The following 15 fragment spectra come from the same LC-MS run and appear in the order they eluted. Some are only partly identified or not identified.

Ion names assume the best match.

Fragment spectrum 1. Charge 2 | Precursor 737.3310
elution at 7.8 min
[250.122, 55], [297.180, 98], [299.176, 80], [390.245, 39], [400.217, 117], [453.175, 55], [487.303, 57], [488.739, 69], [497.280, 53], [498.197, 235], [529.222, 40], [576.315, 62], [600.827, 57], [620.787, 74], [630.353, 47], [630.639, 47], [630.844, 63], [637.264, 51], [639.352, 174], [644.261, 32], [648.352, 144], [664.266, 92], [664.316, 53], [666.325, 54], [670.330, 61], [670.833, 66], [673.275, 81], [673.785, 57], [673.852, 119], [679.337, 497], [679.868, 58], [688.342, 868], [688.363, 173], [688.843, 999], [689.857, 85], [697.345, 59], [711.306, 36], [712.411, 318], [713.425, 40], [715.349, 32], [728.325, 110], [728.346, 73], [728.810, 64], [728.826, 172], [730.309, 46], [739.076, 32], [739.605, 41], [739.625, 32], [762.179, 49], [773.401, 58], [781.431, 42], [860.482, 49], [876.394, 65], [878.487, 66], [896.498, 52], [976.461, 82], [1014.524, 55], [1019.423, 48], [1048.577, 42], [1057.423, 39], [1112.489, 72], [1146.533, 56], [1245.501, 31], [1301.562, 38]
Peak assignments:
y3 +SKR	390.245
y4 +P	487.303
y6 +PQ	712.411
y8 +PS(+79.97)	976.461
y8++	488.739
y11++ +TS(+79.97)T	673.275
b4	498.197
y7-H3PO4	781.431
y8-H3PO4	878.487
y10-H3PO4	1146.533
b3-H3PO4	299.176
b4-H3PO4	400.217
b5-H3PO4	497.280
b6-H3PO4	664.266
p-H3PO4++	688.342
p-H2O++	728.325
p-NH3++	728.810
p-H3PO4++ isotope	688.843
p-H2O++ isotope	728.826
Shortlist:
* KTS(+79.97)TPS(+79.97)PQPSKR | 45%
* KTST(+79.97)PS(+79.97)PQPSKR | 40%
* KT(+79.97)STPS(+79.97)PQPSKR | 15%
These differ only in where the modification sits.
Protein match: Structural maintenance of chromosomes protein 5 (SMC5, Q8IY18)
Position in protein: 7-18

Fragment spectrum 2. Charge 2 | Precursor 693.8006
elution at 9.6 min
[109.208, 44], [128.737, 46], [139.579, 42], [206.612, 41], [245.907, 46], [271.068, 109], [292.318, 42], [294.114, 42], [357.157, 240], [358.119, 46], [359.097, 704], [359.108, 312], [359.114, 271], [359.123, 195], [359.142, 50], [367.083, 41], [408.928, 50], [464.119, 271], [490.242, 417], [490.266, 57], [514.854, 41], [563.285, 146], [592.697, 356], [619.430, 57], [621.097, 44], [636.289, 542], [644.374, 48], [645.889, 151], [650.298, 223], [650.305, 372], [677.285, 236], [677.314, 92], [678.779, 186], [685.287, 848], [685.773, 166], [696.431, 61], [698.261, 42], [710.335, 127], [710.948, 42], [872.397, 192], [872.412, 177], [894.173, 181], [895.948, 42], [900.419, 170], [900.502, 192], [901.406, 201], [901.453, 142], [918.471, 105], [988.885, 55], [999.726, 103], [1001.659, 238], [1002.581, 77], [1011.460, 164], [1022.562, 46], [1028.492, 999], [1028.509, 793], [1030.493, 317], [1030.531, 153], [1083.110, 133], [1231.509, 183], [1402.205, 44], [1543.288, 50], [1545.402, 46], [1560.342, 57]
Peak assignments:
y2 +PY(+79.97)	359.097
b6	650.305
b8 +SY	900.419
b9 +K	1028.509
b10++ +P	563.285
b9-NH3	1011.460
a8	872.412
p-NH3++	685.287
Shortlist:
* RGGHQNSYKPY(+79.97) | 90%
Chemical formula: C57H84N19O20P
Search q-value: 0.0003
Protein match: Heterogeneous nuclear ribonucleoprotein D0 (HNRNPD, Q14103)
Position in protein: 345-355

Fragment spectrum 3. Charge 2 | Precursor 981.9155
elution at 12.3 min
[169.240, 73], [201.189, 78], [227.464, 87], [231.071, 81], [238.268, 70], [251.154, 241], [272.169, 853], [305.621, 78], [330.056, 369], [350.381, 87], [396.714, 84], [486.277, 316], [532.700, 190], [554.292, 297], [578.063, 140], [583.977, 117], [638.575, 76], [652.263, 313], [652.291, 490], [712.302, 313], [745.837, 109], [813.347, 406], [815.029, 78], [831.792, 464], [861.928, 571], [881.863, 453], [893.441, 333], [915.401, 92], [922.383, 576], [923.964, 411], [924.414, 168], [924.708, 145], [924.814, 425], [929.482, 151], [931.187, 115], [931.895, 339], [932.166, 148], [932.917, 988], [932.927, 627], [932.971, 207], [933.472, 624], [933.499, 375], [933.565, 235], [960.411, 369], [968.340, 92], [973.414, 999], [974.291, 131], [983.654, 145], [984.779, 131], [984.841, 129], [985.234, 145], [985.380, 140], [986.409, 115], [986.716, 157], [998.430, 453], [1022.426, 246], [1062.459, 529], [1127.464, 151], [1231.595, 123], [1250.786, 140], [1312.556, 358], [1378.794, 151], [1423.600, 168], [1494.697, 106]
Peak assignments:
y2 +PR	272.169
y6	712.302
y7 +T	813.347
y9 +GQ	998.430
y10 +E	1127.464
b6	652.263
b10	1022.426
b14	1423.600
b6-H3PO4	554.292
p-H3PO4++	932.927
p-NH3++	973.414
Shortlist:
* T(+79.97)PASKSPSEGQTATTS(+79.97)PR | 60%
* TPASKS(+79.97)PSEGQTATTS(+79.97)PR | 20%
* TPAS(+79.97)KSPSEGQTATTS(+79.97)PR | 5%
These differ only in where the modification sits.
Protein match: Adenomatous polyposis coli protein (APC, P25054)
Position in protein: 2255-2272

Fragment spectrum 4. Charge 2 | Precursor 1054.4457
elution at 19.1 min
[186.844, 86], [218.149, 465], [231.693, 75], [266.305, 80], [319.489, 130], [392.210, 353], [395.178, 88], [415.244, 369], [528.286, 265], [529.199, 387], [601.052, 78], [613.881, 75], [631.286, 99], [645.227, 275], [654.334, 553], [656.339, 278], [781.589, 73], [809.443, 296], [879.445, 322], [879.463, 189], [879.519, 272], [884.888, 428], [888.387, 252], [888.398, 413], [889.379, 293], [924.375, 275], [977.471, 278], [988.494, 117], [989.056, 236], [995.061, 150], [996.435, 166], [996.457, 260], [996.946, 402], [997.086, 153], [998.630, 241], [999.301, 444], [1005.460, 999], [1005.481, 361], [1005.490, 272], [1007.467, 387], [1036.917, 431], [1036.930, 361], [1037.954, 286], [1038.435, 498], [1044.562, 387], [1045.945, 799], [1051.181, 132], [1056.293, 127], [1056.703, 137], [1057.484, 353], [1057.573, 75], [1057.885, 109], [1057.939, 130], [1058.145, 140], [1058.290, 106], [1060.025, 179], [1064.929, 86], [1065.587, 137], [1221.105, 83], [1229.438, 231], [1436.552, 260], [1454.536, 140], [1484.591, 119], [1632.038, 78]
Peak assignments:
y2 +AK	218.149
y5 +GSS(+79.97)	529.199
y8 +PVY	888.387
y11 +SSS(+79.97)	1229.438
y13 +PQ	1454.536
y16++ +HQQ	924.375
b5	654.334
b7 +PQ	879.445
y13-H2O	1436.552
p-H3PO4++	1005.460
p-NH3++	1045.945
Shortlist:
* FIHQQPQSSS(+79.97)PVYGSS(+79.97)AK | 30%
* FIHQQPQSSS(+79.97)PVY(+79.97)GSSAK | 15%
* FIHQQPQSS(+79.97)SPVYGSS(+79.97)AK | 15%
* FIHQQPQS(+79.97)SSPVYGSS(+79.97)AK | 10%
These differ only in where the modification sits.

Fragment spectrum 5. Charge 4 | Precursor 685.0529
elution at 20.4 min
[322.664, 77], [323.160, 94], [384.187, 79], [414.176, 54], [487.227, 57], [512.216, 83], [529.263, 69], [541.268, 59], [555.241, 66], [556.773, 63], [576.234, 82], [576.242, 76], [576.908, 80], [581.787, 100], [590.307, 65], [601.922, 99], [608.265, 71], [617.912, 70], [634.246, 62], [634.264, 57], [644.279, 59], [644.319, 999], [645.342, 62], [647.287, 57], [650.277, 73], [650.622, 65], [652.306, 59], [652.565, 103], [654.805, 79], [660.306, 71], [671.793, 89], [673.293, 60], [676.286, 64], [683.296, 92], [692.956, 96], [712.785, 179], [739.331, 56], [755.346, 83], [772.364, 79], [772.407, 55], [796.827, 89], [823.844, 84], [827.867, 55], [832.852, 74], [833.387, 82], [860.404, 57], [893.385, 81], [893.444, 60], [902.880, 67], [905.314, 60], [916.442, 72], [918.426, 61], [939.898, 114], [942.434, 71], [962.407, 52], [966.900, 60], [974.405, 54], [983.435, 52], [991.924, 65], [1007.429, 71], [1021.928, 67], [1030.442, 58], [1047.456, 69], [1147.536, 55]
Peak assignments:
y6	644.319
y6++	322.664
y7 +Q	772.364
y9 +GS	916.442
y10++ +G	487.227
y20++	942.434
b10++	576.242
b13++ +DGT	712.785
b15++ +PA	796.827
b16+++ +A	555.241
b19++ +TGG	939.898
b21++ +SQ	1047.456
y5-H2O	529.263
y7-NH3	755.346
b16-NH3++	823.844
b18-NH3++	902.880
b20-H2O++	974.405
Shortlist:
* RKSEDGT(+79.97)PAEDGTPAATGGSQPPSMGR | 60%
* RKS(+79.97)EDGTPAEDGTPAATGGSQPPSMGR | 25%
These differ only in where the modification sits.
Protein match: Myb-binding protein 1A (MYBBP1A, Q9BQG0)
Position in protein: 1184-1210

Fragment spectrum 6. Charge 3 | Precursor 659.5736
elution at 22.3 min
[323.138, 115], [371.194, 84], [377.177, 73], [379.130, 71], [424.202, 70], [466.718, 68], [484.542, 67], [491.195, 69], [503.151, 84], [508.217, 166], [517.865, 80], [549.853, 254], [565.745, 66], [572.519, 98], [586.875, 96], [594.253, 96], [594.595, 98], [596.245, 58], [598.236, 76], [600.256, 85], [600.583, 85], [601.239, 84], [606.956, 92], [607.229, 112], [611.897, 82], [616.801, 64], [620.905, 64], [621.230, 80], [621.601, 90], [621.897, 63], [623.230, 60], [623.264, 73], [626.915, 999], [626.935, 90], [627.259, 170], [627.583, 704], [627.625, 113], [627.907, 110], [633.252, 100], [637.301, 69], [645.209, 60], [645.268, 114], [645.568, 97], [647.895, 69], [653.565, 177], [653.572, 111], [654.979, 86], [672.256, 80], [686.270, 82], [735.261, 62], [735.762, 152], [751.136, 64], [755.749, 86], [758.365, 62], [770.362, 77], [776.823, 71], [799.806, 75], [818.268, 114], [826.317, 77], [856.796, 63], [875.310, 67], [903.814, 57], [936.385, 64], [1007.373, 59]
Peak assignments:
y3 +SDR	377.177
y4 +M	508.217
y5 +H	645.268
y5++	323.138
y6 +L	758.365
y8++ +SS	466.718
y11++ +DS(+79.97)E	672.256
y12++ +S(+79.97)	755.749
y13+++ +H	549.853
y15+++ +LT	621.230
b12++	735.261
y4-NH3	491.195
y5-H2O	627.259
y10-H3PO4++	565.745
y11-H3PO4++	623.264
b7-H3PO4	818.268
b12-H3PO4++	686.270
p-H3PO4+++	626.915
p-H2O+++	653.572
Shortlist:
* DLTHS(+79.97)DS(+79.97)ESSLHMSDR | 65%
* DLTHS(+79.97)DSESS(+79.97)LHMSDR | 10%
* DLT(+79.97)HSDS(+79.97)ESSLHMSDR | 10%
* DLTHS(+79.97)DSES(+79.97)SLHMSDR | 5%
These differ only in where the modification sits.
Protein match: Stromal interaction molecule 1 (STIM1, Q13586)
Position in protein: 515-530

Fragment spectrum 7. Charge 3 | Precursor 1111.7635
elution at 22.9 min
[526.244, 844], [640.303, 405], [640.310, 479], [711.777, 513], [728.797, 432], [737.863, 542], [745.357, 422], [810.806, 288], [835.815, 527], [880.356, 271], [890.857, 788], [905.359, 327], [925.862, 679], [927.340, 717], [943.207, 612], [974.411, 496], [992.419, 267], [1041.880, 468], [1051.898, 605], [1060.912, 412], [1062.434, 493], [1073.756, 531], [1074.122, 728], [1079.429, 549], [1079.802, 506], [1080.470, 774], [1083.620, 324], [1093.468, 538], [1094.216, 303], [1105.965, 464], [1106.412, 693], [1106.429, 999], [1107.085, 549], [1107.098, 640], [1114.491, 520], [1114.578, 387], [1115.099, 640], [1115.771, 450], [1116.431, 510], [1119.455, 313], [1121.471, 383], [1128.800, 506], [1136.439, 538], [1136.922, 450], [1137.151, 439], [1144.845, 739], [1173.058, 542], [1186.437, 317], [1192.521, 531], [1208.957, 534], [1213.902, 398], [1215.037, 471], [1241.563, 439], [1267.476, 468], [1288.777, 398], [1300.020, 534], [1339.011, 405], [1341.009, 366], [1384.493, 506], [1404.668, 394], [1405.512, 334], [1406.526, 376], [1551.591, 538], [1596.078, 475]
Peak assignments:
y4	526.244
y5 +N	640.303
y9	1062.434
y10 +G	1119.455
y25++	1339.011
b22++	1136.439
y15-H2O++	728.797
b19-H2O++	1041.880
Shortlist:
* GYNHGQGSYSY(+79.97)SNSYNSPGGGGGSDYNYESK | 15%
* GYNHGQGSY(+79.97)SYSNSYNSPGGGGGSDYNYESK | 15%
* GYNHGQGSYSYSNSY(+79.97)NSPGGGGGSDYNYESK | 10%
* GY(+79.97)NHGQGSYSYSNSYNSPGGGGGSDYNYESK | 5%
These differ only in where the modification sits.

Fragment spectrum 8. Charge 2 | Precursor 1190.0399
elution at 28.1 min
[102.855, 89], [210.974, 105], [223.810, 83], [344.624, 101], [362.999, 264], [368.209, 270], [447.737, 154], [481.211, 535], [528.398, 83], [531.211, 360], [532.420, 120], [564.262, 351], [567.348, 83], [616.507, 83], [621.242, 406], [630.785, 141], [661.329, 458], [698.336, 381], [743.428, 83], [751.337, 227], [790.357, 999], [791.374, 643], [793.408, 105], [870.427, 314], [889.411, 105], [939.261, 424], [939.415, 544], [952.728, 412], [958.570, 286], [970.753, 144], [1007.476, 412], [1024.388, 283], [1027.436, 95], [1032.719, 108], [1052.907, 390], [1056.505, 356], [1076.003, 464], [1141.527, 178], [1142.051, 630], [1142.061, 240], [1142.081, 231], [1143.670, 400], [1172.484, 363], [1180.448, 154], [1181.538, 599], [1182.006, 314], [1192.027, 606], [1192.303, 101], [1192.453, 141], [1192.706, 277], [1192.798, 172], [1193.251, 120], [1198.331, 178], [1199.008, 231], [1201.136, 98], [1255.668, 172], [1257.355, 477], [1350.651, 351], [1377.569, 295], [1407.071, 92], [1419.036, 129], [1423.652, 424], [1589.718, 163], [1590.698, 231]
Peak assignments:
y5	564.262
y7 +PE	790.357
b13	1377.569
b15 +IV	1589.718
b7-H2O	751.337
b9-H2O	939.415
Shortlist:
* NDHLTSTTSS(+79.97)PGVIVPESSENK | 30%
* NDHLTSTTS(+79.97)SPGVIVPESSENK | 15%
* NDHLT(+79.97)STTSSPGVIVPESSENK | 5%
These differ only in where the modification sits.

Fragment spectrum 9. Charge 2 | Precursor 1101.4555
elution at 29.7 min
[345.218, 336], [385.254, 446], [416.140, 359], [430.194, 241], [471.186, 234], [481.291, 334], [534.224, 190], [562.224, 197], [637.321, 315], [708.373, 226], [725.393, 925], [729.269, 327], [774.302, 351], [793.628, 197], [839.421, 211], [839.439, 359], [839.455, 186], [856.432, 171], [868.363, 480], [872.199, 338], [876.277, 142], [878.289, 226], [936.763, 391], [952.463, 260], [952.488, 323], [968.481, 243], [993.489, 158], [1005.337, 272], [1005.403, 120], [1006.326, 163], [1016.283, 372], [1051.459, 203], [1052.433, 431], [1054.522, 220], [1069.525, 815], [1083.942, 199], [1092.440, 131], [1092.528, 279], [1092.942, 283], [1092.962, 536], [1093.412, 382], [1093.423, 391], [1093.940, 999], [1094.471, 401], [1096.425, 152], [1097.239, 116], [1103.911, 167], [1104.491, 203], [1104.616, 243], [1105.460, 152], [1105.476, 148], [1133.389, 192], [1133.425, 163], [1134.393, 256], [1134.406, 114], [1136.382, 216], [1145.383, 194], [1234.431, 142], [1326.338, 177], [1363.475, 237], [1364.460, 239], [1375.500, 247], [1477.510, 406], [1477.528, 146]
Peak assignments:
y3 +PLR	385.254
y6 +PEN	725.393
y7 +N	839.439
y8 +E	968.481
y9 +T	1069.525
b5	562.224
b7 +Y(+79.97)A	876.277
b8 +E	1005.337
b9 +Q	1133.389
b10 +T	1234.431
b11 +E	1363.475
b12 +N	1477.528
y4-H2O	481.291
y6-NH3	708.373
a5	534.224
p-H2O++	1092.440
p-NH3++	1092.942
int AEQT	430.194
b9 isotope	1134.393
Shortlist:
* VTDDMY(+79.97)AEQTENPENPLR | 90%
Chemical formula: C88H137N24O38PS
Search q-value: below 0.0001
Protein match: Transcriptional regulator QRICH1 (QRICH1, Q2TAL8)
Position in protein: 683-700

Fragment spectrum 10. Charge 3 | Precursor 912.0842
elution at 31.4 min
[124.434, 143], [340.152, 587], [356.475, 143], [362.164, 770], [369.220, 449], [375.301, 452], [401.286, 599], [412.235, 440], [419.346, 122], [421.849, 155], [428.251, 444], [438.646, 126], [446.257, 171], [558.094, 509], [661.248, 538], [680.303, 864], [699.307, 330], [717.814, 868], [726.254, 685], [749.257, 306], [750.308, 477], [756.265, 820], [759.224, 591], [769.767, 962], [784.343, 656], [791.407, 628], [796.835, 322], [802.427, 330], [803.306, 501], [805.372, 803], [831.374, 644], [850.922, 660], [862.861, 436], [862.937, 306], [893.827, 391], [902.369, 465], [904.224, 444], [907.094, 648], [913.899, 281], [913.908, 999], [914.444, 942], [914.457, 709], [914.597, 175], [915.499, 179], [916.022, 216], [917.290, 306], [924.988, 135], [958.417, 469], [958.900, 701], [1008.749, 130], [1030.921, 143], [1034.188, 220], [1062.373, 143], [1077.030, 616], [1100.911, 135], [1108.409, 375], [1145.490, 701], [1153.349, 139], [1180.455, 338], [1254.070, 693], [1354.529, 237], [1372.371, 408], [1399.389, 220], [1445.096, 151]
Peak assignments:
y4	446.257
y7 +QEV	802.427
y8 +L	915.499
y13++	805.372
y22++	1254.070
b6	680.303
b18++	1030.921
y4-H2O	428.251
b3-NH3	340.152
b7-NH3	750.308
Shortlist:
* NLEEGHSSTVAAHY(+79.97)NELQEVGLEK | 90%
Chemical formula: C113H177N32O45P
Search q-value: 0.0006
Protein match: mRNA cap guanine-N(7) methyltransferase (RNMT, O43148)
Position in protein: 140-163

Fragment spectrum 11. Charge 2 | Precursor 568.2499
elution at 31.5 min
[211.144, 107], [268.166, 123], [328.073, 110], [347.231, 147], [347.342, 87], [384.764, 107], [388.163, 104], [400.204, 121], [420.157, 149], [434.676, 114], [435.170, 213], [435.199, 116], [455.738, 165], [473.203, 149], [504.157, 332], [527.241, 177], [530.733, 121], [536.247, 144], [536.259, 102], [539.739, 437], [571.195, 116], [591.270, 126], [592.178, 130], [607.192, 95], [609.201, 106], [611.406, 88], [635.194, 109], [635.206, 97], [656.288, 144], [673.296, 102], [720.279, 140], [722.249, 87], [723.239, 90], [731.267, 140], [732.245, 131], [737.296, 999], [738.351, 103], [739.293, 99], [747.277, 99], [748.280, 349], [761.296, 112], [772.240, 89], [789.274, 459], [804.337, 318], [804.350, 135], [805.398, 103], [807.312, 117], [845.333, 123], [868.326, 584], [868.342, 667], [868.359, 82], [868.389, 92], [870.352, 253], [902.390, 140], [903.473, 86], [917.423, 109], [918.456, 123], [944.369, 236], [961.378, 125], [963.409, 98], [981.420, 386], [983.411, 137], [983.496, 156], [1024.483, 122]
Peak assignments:
y3 +ISK	347.231
y5 +M(+15.99)Y(+79.97)	737.296
y6 +M	868.342
y6++	434.676
y7 +L	981.420
y8++ +P	539.739
b3 +GPL	268.166
b6 +MM(+15.99)Y(+79.97)	789.274
y5-CH4SO	673.296
y5-NH3	720.279
y6-CH4SO	804.337
y7-CH4SO	917.423
y7-H2O	963.409
y8-H2O++	530.733
int M(+15.99)Y(+79.97)I	504.157
int PLMM(+15.99)Y(+79.97)I	845.333
Shortlist:
* GPLMM(+15.99)Y(+79.97)ISK | 99%
Chemical formula: C47H79N10O16PS2
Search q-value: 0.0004
Protein match: Elongation factor 2 (EEF2, P13639)
Position in protein: 392-400

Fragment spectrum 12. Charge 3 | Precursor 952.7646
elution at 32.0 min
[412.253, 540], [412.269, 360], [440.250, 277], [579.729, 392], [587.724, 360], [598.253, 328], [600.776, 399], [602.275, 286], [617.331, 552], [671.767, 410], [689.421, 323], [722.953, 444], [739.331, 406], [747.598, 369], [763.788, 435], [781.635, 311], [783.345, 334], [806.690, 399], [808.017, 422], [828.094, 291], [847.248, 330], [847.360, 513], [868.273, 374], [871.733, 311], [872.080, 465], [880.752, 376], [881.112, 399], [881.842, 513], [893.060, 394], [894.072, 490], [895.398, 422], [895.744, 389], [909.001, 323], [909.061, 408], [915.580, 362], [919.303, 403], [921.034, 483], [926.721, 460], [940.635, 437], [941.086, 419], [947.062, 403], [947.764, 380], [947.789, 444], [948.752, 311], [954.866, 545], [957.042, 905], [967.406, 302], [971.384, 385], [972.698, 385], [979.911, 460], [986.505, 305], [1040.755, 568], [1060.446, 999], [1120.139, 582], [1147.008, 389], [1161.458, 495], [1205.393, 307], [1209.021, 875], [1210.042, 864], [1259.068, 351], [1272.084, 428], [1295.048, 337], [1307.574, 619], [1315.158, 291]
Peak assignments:
y18++	967.406
y20++ +GE	1060.446
y23++ +PTV	1209.021
y26+++ +APV	895.398
b5	440.250
y10-NH3	986.505
b22-H2O++	1147.008
a5	412.253
Shortlist:
* ATAPVPTVGEGY(+79.97)GYGHESELSQASAAAR | 25%
* ATAPVPTVGEGYGY(+79.97)GHESELSQASAAAR | 20%
* ATAPVPTVGEGYGYGHESELS(+79.97)QASAAAR | 10%
These differ only in where the modification sits.

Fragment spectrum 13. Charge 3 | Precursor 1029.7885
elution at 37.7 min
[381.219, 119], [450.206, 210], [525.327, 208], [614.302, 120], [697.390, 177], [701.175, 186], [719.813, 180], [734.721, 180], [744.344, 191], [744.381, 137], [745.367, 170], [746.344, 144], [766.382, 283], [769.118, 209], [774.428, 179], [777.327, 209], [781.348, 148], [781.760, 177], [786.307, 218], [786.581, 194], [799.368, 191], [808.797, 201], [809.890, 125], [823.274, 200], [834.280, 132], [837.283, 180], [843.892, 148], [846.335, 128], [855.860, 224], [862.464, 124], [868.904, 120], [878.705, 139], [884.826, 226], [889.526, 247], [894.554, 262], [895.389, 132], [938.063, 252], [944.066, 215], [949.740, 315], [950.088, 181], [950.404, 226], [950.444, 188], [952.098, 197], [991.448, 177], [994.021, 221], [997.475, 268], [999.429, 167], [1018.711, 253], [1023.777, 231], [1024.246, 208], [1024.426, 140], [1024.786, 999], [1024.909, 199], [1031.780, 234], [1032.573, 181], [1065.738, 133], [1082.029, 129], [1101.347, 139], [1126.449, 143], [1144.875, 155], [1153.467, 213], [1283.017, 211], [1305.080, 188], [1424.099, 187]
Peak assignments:
y3 +PHK	381.219
y6 +PVS(+79.97)	744.344
y20++	1153.467
y23++ +DGS	1283.017
p-H2O+++	1023.777
Shortlist:
* QLPALDGSLM(+15.99)GPES(+79.97)PPAQEEEAPVS(+79.97)PHK | 40%
* QLPALDGS(+79.97)LM(+15.99)GPESPPAQEEEAPVS(+79.97)PHK | 15%
These differ only in where the modification sits.

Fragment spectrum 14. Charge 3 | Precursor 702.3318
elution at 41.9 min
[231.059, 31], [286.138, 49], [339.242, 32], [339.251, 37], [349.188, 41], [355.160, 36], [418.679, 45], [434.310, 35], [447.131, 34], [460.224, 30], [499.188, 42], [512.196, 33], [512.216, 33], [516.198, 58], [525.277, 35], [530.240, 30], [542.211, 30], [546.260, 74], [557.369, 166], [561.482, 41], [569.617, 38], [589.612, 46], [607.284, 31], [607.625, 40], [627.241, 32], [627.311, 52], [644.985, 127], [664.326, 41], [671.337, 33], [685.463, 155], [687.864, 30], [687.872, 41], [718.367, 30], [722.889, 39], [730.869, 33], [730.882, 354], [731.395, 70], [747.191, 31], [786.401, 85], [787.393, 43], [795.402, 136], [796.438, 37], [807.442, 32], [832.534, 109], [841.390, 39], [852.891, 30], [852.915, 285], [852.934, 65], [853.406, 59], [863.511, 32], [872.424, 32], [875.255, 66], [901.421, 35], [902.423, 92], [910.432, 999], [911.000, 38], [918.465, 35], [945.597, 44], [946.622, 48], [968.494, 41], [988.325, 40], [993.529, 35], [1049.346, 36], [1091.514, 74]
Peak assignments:
y5	557.369
y6 +K	685.463
y7 +F	832.534
y8 +I	945.597
y12++	730.882
y13++ +E	795.402
y14++ +D	852.915
y15++ +D	910.432
y16+++ +I	644.985
b3 +DGI	286.138
b5 +DD	516.198
y13-H2O++	786.401
y15-H2O++	901.421
int DD	231.059
int KPI	339.242
Shortlist:
* DGIDDESY(+79.97)GQIFKPIISK | 90%
Chemical formula: C91H142N21O34P
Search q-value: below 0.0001
Protein match: Histone deacetylase 2 (HDAC2, Q92769)
Position in protein: 231-248

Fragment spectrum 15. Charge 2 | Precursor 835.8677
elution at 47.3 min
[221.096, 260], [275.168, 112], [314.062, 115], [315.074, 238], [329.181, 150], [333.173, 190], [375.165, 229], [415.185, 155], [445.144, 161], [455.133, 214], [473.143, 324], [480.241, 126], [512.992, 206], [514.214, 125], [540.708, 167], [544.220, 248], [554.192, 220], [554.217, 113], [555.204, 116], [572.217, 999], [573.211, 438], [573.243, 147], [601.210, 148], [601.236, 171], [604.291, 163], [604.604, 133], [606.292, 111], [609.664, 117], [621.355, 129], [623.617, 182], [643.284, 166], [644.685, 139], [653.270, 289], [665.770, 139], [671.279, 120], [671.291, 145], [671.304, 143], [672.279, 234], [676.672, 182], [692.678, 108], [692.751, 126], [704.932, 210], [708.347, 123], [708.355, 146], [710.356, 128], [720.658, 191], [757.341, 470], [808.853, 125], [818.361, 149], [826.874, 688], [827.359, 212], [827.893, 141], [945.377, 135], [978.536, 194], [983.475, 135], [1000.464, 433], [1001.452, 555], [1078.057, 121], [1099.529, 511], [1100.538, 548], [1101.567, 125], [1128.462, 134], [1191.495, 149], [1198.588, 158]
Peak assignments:
y3 +DAK	333.173
y4 +F	480.241
y6 +DI	708.355
y8 +YE	1000.464
y9 +V	1099.529
y10 +V	1198.588
b4	473.143
b5 +V	572.217
b6 +V	671.279
b10	1191.495
b4-H2O	455.133
b5-H2O	554.192
b6-H2O	653.270
b8-H2O	945.377
a4	445.144
a5	544.220
a6	643.284
p-H2O++	826.874
p-NH3++	827.359
y9 isotope	1100.538
Shortlist:
* GTAY(+79.97)VVYEDIFDAK | 90%
Chemical formula: C74H108N15O27P
Protein match: Splicing factor 3B subunit 6 (SF3B6, Q9Y3B4)
Position in protein: 58-71

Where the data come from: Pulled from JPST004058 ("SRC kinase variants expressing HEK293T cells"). Sample source (organism): Homo sapiens. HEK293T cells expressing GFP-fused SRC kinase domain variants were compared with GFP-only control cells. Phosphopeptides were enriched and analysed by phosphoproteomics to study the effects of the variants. Conditions of this sample: strain: HEK293T; material: cell lysate; extract: TiO2 phosphopeptide enrichment. The peptides result from digestion with trypsin.